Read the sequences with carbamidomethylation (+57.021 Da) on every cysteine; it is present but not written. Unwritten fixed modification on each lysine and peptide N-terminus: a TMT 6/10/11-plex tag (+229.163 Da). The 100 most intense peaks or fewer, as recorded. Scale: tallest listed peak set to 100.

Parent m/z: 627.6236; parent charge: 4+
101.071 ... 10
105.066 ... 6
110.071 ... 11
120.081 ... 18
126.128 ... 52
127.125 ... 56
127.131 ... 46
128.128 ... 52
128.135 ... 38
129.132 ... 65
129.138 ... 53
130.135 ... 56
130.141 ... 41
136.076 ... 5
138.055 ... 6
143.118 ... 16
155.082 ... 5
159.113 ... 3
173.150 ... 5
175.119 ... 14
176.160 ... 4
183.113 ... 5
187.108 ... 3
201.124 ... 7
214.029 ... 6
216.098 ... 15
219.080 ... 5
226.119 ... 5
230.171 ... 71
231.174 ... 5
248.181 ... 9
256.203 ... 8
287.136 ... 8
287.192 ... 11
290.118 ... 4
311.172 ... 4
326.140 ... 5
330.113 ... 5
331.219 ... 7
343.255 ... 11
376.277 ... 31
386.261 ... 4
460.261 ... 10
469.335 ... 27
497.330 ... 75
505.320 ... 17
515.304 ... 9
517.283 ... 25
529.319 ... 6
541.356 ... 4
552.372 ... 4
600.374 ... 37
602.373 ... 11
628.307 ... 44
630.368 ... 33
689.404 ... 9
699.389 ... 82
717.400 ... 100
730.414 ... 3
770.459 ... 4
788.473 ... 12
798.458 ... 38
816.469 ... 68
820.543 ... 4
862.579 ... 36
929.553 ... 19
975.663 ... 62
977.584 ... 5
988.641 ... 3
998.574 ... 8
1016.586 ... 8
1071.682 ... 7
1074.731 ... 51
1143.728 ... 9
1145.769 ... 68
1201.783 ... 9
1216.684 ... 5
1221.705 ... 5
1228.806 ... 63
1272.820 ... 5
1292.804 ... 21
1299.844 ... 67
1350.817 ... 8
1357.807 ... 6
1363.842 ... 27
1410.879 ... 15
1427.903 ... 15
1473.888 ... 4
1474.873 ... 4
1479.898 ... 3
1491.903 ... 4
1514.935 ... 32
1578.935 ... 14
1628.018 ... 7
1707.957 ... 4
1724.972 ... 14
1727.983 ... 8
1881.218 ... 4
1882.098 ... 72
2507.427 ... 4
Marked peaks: imm. Q 101.07 | reporter ion 126.13 | reporter ion 127.13 | reporter ion 127.13 | reporter ion 128.13 | reporter ion 128.14 | reporter ion 129.13 | reporter ion 129.14 | reporter ion 130.14 | reporter ion 130.14 | int SV-28 159.11 | int LS-18 183.11 | int SV 187.11 | int LS 201.12 | int SQ 216.10 | int AM[+15.9949] 219.08 | whole tag 230.17 | whole tag+i 231.17 | int SQA 287.14 | int AM[+15.9949]A 290.12 | b1 331.22 | y1 376.28 | b2 460.26 | y2 505.32 | b3 517.28 | a4 602.37 | b4 630.37 | a5 689.40 | b5-18 699.39 | b5 717.40 | a6 788.47 | b6-18 798.46 | b6 816.47 | y3 862.58 | b7 929.55 | y4 975.66 | b8-18 998.57 | b8 1016.59 | y5 1074.73 | y6 1145.77 | y7-64 1228.81 | y7 1292.80 | y8-64 1299.84 | y8 1363.84 | y9-64 1427.90 | y9-18 1473.89 | y9-17 1474.87 | y9 1491.90 | y10-64 1514.94 | y10 1578.94 | y11-64 1628.02
Rank 1: TEGLSVLSQAM[+15.9949]AVIKEK (0.99)
Mods: oxidation on M11 | Calculated monoisotopic mass: 2506.4649 Da | Explained intensity: 73% | Cleavages seen: 16 of 16 | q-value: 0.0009 | Order not shown by the fragments: none

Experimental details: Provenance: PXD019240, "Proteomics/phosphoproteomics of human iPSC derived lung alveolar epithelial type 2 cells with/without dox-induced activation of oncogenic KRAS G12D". Organism(s): Homo sapiens. Experimental condition: strain: iPSC line with NKX2-1 GFP and SFTPC tdTomato reporters; material: iPSC-derived alveolar epithelial type 2 cells; genotype: doxycycline-inducible KRAS G12D in AAVS1; extract: whole proteome; tmt mix: doxycycline vs vehicle. Proteolysis was carried out with trypsin. Spectrometer: Q Exactive HF-X. Multiply charged fragments may be listed at their singly charged m/z, since the data were charge-deconvoluted.